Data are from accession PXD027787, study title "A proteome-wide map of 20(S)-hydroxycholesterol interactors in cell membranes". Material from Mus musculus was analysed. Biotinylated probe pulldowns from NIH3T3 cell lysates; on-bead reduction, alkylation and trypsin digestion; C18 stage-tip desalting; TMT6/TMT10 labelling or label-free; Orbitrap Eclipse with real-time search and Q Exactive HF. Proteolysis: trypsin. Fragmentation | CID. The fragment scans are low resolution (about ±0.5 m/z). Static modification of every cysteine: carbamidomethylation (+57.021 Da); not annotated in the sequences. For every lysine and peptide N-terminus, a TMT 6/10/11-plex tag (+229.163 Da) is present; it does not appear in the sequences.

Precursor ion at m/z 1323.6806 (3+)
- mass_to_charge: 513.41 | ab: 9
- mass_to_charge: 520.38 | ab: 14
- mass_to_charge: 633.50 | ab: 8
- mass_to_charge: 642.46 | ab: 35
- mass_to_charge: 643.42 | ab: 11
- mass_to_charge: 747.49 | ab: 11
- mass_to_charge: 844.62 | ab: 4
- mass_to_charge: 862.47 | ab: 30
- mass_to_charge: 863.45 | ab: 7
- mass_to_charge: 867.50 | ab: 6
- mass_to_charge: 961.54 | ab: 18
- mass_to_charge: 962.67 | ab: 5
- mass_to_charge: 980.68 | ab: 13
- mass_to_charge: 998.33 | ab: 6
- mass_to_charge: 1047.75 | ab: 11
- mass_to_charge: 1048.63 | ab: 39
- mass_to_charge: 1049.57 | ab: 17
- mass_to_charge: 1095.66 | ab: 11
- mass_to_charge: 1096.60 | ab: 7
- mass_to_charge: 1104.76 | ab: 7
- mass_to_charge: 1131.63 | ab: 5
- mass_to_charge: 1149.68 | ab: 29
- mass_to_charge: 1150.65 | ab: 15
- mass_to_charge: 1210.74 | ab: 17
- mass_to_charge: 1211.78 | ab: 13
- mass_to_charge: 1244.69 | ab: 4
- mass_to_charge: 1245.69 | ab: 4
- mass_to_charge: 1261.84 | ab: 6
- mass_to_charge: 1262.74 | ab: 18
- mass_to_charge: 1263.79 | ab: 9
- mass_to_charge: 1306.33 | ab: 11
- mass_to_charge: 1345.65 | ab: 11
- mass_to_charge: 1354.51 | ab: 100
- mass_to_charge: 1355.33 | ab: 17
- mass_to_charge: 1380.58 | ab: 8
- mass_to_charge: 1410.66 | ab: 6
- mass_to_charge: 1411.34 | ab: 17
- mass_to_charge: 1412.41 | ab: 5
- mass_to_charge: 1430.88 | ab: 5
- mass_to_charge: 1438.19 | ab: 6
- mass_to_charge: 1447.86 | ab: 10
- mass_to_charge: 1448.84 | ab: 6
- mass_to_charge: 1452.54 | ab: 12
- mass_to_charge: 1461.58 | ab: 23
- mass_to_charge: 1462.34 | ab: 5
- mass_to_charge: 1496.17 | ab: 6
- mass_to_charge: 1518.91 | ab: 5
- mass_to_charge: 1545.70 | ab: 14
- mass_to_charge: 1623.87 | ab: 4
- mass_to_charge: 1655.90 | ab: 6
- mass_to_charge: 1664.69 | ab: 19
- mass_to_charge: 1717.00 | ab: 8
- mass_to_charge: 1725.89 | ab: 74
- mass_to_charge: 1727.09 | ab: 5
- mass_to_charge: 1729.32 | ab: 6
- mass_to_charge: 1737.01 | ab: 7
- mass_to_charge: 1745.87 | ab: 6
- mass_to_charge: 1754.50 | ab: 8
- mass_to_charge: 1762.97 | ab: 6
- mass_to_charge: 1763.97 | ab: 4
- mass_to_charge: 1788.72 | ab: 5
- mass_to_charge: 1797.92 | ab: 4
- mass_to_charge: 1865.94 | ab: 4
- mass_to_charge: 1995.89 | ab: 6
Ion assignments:
520.38 → y3
633.50 → y4
747.49 → y5
862.47 → y6
961.54 → y7
1048.63 → y8
1149.68 → y9
1262.74 → y10
1447.86 → y12
1518.91 → y13
1762.97 → y15
1664.69 → y29²⁺
513.41 → b3
642.46 → b4
867.50 → b6
980.68 → b7
1095.66 → b8
1210.74 → b9
1623.87 → b13
1737.01 → b14
1865.94 → b15
998.33 → b16²⁺
1047.75 → b17²⁺
1261.84 → b21²⁺
1354.51 → b23²⁺
1410.66 → b24²⁺
1461.58 → b25²⁺
844.62 → y6-H2O
1131.63 → y9-H2O
1244.69 → y10-H2O
1245.69 → y10-NH3
1430.88 → y12-NH3
1745.87 → y15-NH3
1452.54 → b25-H2O²⁺
1345.65 → b23-H2O²⁺ or b23-NH3²⁺
643.42 → b4 iso1
863.45 → y6 iso1
1049.57 → y8 iso1
1096.60 → b8 iso1
1150.65 → y9 iso1
1211.78 → b9 iso1
1263.79 → y10 iso1
1448.84 → y12 iso1
1763.97 → y15 iso1
Top candidate: GLLEPQIDDPDSNLEEVIDEANALTSVDNLGSK
How sure: high
Error: +1.1 ppm; Intensity explained: 73%; Bonds covered: 22 of 32; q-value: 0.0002; Taxon: Mus musculus; Order taken from the database: G1-L3, P5-Q6, P10-N13, D19-E20, N22-A23, G31-K33